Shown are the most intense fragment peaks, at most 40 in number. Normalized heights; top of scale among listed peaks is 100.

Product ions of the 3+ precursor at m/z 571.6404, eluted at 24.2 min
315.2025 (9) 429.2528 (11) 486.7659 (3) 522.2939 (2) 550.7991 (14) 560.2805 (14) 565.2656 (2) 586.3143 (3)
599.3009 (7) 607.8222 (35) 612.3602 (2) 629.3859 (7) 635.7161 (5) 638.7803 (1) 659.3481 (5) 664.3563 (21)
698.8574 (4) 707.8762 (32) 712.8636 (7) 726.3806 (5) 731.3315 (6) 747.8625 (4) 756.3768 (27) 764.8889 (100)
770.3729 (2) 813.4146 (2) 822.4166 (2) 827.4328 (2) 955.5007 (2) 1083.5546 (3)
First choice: AINSLNGADLDGRQIR
Confidence in the match: firm, 99%
Molecular formula: C70H121N25O25
Calculated monoisotopic mass: 1711.8965 Da
Precursor error: +1.6 ppm
Cleavages seen: 8 of 15
Fragment annotation: y14++ (764.8889); y11++ (607.8222); y13++ (707.8762); y14-NH3++ (756.3768); y12++ (664.3563); y10++ (550.7991); y7++ (429.2528); y11-NH3++ (599.3009); y5 (629.3859); y13-H2O++ (698.8574); y8++ (486.7659); y10-NH3 (1083.5546); y8-NH3 (955.5007); y5-NH3 (612.3602)

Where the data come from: Biological source: Arabidopsis thaliana. Experimental condition: material: rosette leaf, StrepTactin affinity eluate. Protease for the digest: trypsin. Tandem mass spectra were obtained on Q Exactive.